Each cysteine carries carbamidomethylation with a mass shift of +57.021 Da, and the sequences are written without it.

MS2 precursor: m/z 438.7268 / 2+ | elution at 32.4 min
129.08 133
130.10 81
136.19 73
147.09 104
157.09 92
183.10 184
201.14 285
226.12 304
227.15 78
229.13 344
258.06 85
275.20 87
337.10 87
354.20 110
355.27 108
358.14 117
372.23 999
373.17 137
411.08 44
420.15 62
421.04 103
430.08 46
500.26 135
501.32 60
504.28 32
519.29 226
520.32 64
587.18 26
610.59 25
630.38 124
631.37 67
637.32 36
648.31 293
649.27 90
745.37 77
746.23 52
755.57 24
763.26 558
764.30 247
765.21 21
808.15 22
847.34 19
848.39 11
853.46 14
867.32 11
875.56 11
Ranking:
1. LDEFPQK (very high)
Modified residues: none; Calculated monoisotopic mass: 875.4389 Da; Mass error: +0.2 ppm; Explained intensity: 69%; Organism: Danio rerio; Neutral mass: 875.439 Da; Stretches of unproven order: none
Labelled peaks: y1-H2O 129.08, y1 147.09, a2 201.14, b2 229.13, y2-NH3 258.06, y2 275.20, y3-H2O 354.20, b3 358.14, y3 372.23, y3 13C 373.17, y4 519.29, y4 13C 520.32, y5-H2O 630.38, y5 648.31, y5 13C 649.27, y6-H2O 745.37, y6 763.26, y6 13C 764.30

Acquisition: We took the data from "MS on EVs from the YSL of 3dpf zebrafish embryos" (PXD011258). The sample is from Danio rerio. Experimental condition: material: extracellular vesicles. Digestion was done with trypsin. Instrument = LTQ Orbitrap; fragmentation = HCD. Fragment masses are of low resolution, good to about 0.5 m/z.